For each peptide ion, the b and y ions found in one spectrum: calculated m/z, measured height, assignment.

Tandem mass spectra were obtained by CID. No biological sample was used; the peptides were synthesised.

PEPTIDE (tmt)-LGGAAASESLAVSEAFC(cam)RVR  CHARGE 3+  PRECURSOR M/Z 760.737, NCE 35
274.187 30 y2
343.254 110 b1
369.197 20 y5++
400.276 60 b2
404.716 170 y6++
430.288 10 y3
457.297 60 b3
469.237 100 y7++
512.753 40 y8++
528.334 160 b4
562.287 50 y9++
590.319 50 y4
597.806 60 y10++
599.371 270 b5
654.348 60 y11++
670.409 430 b6
697.864 380 y12++
737.388 70 y5
805.901 70 y14++
808.425 70 y6
841.420 120 y15++
876.939 140 y16++
886.483 180 b8
912.457 50 y17++
937.467 40 y7
940.968 180 y18++
969.479 999 y19++
973.515 200 b9
1004.012 370 b18++
1024.499 80 y8
1053.546 400 b19++
1086.599 70 b10
1123.568 20 y9
1157.636 110 b11
1194.605 30 y10
1256.705 40 b12
1343.737 10 b13
1472.779 40 b14

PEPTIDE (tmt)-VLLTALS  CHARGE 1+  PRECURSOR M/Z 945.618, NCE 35
329.239 90 b1
442.323 180 b2
555.407 300 b3
617.387 20 y6
656.454 330 b4
727.492 679 b5
840.576 999 b6

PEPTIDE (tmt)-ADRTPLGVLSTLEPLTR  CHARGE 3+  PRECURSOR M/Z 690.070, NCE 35
243.655 20 y4++
276.167 10 y2
286.671 30 b3++
301.207 30 b1
337.195 30 b4++
364.719 10 y6++
385.722 20 b5++
415.243 10 y7++
416.234 90 b2
442.264 40 b6++
470.774 130 b7++
486.303 639 y4
520.309 170 b8++
564.835 10 y10++
572.335 40 b3
576.851 260 b9++
593.346 50 y11++
615.346 120 y5
620.367 150 b10++
649.888 20 y12++
670.890 180 b11++
673.383 40 b4
698.414 10 y13++
727.432 200 b12++
728.430 160 y6
770.436 50 b5
791.954 999 b13++
826.988 180 y15++
829.478 260 y7
840.480 100 b14++
883.520 40 b6
884.502 30 y16++
897.022 50 b15++
916.510 300 y8
940.541 50 b7
947.546 90 b16++
1029.594 110 y9
1039.610 60 b8
1128.662 20 y10
1152.694 20 b9
1185.684 40 y11
1395.821 30 y13

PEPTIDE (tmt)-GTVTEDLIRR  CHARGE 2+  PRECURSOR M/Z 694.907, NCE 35
287.192 20 b1
331.220 20 y2
388.239 30 b2
401.233 70 y6++
444.304 30 y3
487.308 50 b3
501.291 10 y8++
551.814 50 y9++
557.388 609 y4
588.355 130 b4
607.851 569 b9++
672.415 999 y5
717.398 250 b5
801.458 20 y6
832.425 659 b6
902.505 40 y7
945.509 60 b7
1001.574 30 y8
1058.593 70 b8
1102.621 20 y9
1214.694 859 b9

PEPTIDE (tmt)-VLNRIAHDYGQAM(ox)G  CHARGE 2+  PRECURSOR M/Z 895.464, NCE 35
294.112 27 y3
329.239 67 b1
422.170 27 y4
442.323 27 b2
479.192 13 y5
483.193 40 y9++
517.327 54 b7++
556.366 54 b3
574.841 661 b8++
617.785 81 y11++
642.255 283 y6
656.372 283 b9++
674.807 54 y12++
684.883 81 b10++
712.467 135 b4
731.349 135 y13++
748.912 999 b11++
757.282 149 y7
784.431 742 b12++
825.551 364 b5
857.948 783 b13++
896.588 13 b6
965.378 108 y9
1033.647 283 b7
1148.674 823 b8
1234.563 13 y11
1311.737 81 b9
1348.606 40 y12
1368.759 54 b10
1461.690 95 y13
1496.817 27 b11
1567.854 27 b12

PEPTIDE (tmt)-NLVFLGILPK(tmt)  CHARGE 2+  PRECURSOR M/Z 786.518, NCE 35
344.213 120 b1
376.276 509 y1
457.297 190 b2
473.328 999 y2
508.839 20 y7++
556.366 330 b3
558.373 20 y8++
586.413 310 y3
614.915 30 y9++
699.497 150 y4
703.434 220 b4
756.518 529 y5
816.518 250 b5
869.602 170 y6
873.540 140 b6
986.624 250 b7
1016.671 420 y7
1099.708 390 b8
1115.739 90 y8
1196.760 150 b9
1228.823 70 y9

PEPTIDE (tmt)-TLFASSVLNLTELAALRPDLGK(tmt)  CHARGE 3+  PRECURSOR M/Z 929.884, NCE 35
331.218 106 b1
376.276 659 y1
433.297 42 y2
444.302 170 b2
457.785 74 y6++
514.327 21 y7++
546.381 723 y3
549.845 11 y8++
585.364 117 y9++
591.370 319 b3
641.906 213 y10++
661.408 32 y4
662.407 351 b4
706.427 74 y11++
749.440 213 b5
756.951 223 y12++
758.461 489 y5
813.493 234 y13++
836.472 287 b6
870.514 404 y14++
914.562 478 y6
935.540 32 b7
976.591 138 y16++
1015.596 213 b17++
1020.107 234 y17++
1027.646 138 y7
1048.624 149 b8
1063.623 510 y18++
1064.122 96 b18++
1098.683 574 y8
1121.636 999 b19++
1162.667 106 b9
1169.720 117 y9
1172.676 670 y20++
1178.178 96 b20++
1206.689 574 b21++
1229.218 244 y21++
1275.751 64 b10
1282.804 53 y10
1376.799 53 b11
1411.847 96 y11
1505.841 159 b12
1512.895 53 y12
1618.925 42 b13
1689.962 21 b14
1740.022 21 y14
1761.000 21 b15
1853.106 21 y15
1874.084 21 b16

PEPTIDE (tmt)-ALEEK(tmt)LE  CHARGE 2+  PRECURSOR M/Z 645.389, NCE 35
301.207 280 b1
414.291 200 b2
515.321 999 b5++
543.334 500 b3
571.863 999 b6++
618.402 400 y3
672.377 270 b4
747.445 370 y4
876.488 290 y5
989.572 340 y6

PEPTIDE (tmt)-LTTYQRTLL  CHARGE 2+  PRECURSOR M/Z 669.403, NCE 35
315.700 184 y5++
343.254 342 b1
444.302 158 b2
496.790 762 b6++
502.335 105 y4
545.350 263 b3
547.314 263 b7++
603.856 894 b8++
630.393 105 y5
708.413 315 b4
793.457 184 y6
836.472 368 b5
894.504 315 y7
995.552 999 y8

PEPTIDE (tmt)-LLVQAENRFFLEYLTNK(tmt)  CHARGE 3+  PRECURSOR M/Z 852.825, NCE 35
343.254 205 b1
376.276 115 y1
456.338 256 b2
490.319 205 y2
555.407 243 b3
577.348 141 b8++
591.366 551 y3
628.858 38 y8++
650.882 64 b9++
683.465 179 b4
702.392 13 y9++
704.450 256 y4
724.417 205 b10++
754.502 154 b5
780.959 333 b11++
837.464 999 y11++
845.480 243 b12++
867.514 384 y5
883.545 397 b6
901.986 77 y12++
927.012 525 b13++
937.504 166 y13++
983.554 474 b14++
996.556 179 y6
997.588 115 b7
1001.533 166 y14++
1034.077 154 b15++
1051.068 487 y15++
1091.099 218 b16++
1107.610 756 y16++
1109.640 128 y7
1256.709 77 y8
1300.757 13 b9
1403.777 90 y9
1447.826 26 b10
1560.910 38 b11
1673.921 13 y11
1689.953 51 b12
1853.016 26 b13
1966.100 26 b14

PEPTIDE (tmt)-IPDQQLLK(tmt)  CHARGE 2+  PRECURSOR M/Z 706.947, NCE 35
343.254 350 b1
376.276 140 y1
489.360 100 y2
535.824 80 y7++
555.334 390 b3
602.444 60 y3
683.393 20 b4
730.502 30 y4
811.451 30 b5
858.561 340 y5
924.535 50 b6
973.588 20 y6
1037.619 70 b7
1070.641 999 y7

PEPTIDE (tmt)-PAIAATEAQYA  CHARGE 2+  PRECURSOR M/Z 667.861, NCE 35
253.118 125 y2
381.177 83 y3
452.214 42 y4
511.344 208 b3
581.257 125 y5
582.381 125 b4
653.418 999 b5
682.304 83 y6
753.341 42 y7
754.466 167 b6
824.378 83 y8
883.509 167 b7
954.546 208 b8
1082.604 375 b9

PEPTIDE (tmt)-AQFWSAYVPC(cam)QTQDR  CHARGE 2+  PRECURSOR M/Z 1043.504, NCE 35
301.207 20 b1
418.204 10 y3
429.266 130 b2
519.252 20 y4
576.334 170 b3
619.285 10 y10++
647.311 20 y5
755.841 10 y12++
762.414 190 b4
807.341 20 y6
829.375 30 y13++
849.446 230 b5
893.404 20 y14++
904.394 999 y7
920.483 250 b6
1003.463 260 y8
1083.546 480 b7
1166.526 190 y9
1182.615 729 b8
1237.563 160 y10
1324.595 290 y11
1439.698 20 b10
1510.674 150 y12
1567.756 10 b11
1657.743 80 y13
1785.801 40 y14
1911.890 90 b14